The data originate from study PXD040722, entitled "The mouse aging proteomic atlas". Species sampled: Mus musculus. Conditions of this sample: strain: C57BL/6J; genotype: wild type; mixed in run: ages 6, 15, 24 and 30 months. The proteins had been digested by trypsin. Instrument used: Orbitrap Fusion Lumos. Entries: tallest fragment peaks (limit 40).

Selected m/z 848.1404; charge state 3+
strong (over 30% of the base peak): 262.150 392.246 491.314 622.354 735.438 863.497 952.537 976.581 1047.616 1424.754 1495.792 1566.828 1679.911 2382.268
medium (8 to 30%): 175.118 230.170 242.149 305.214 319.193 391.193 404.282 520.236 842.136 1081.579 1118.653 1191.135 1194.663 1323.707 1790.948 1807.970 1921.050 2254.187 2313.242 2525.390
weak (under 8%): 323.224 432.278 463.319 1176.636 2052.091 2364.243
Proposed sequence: (tmtpro)-SVMLQIAATELEK(tmtpro)EESR
Certainty: 0.99
PTMs: a TMTpro tag on the N-terminus and a TMTpro tag on K13
Bond coverage: 16 of 16
Taxon: Mus musculus
Fragment ions: 175.118 = y1, 262.150 = y2, 391.193 = y3, 520.236 = y4, 952.537 = y5, 1081.579 = y6, 1194.663 = y7, 1323.707 = y8, 1424.754 = y9, 1495.792 = y10, 1566.828 = y11, 1679.911 = y12, 1807.970 = y13, 1921.050 = y14, 2052.091 = y15, 392.246 = b1, 491.314 = b2, 622.354 = b3, 735.438 = b4, 863.497 = b5, 976.581 = b6, 1047.616 = b7, 1118.653 = b8, 1790.948 = y13-17, 463.319 = a2, 842.136 = p-18^3, 242.149 = LQ internal, 305.214 = intact tag